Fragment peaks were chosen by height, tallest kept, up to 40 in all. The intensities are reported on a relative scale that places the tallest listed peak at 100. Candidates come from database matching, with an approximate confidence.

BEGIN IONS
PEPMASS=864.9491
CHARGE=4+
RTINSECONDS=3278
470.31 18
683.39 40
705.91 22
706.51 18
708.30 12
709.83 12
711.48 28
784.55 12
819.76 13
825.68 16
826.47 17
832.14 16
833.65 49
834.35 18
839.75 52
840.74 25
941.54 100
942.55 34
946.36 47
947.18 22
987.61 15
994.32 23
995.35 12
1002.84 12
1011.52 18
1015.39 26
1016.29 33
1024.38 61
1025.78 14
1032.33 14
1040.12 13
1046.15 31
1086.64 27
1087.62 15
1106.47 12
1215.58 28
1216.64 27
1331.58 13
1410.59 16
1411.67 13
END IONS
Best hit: (+304.21)-SFGTEDRPTDRPIPPRDEVFEYIIFR
Confidence in the match: highly likely
Mods: an iTRAQ 8-plex tag on the N-terminus; Elemental formula: C150[13C]7H238N41[15N]O46; Theoretical neutral mass: 3455.7781 Da; Precursor error: -3.1 ppm; Cleavages seen: 10 of 25; Source protein: LSM14A mRNA processing body assembly factor (Lsm14a, A0A0G2JUK2); Protein positions: 43-68; Observed mass: 3455.767 Da; Residues whose order the peaks leave open: S1-E5, R7-D10, P12-R16, F20-E21, Y22-I24, F25-R26
What each peak is: 683.39 is y16^3+, 705.91 is b10^2+, 709.83 is b16^3+, 711.48 is y5, 826.47 is b5, 832.14 is y13-H2O^2+, 839.75 is y20^3+, 941.54 is b6, 942.55 is b6 isotope, 946.36 is y15^2+, 987.61 is y7, 1024.38 is y16^2+, 1046.15 is b24^3+, 1086.64 is y8, 1087.62 is y8 isotope, 1215.58 is y9, 1216.64 is y9 isotope, 1410.59 is b10, 1411.67 is b10 isotope

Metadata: The sample was sourced from Rattus rattus. Sample conditions: material: INS-1E insulinoma cells; strain: INS-1E. The sample was digested using trypsin. For these measurements the instrument was LTQ Orbitrap Velos and fragmentation was done by CID. Low-resolution MS/MS; allow 0.5 m/z on fragment masses.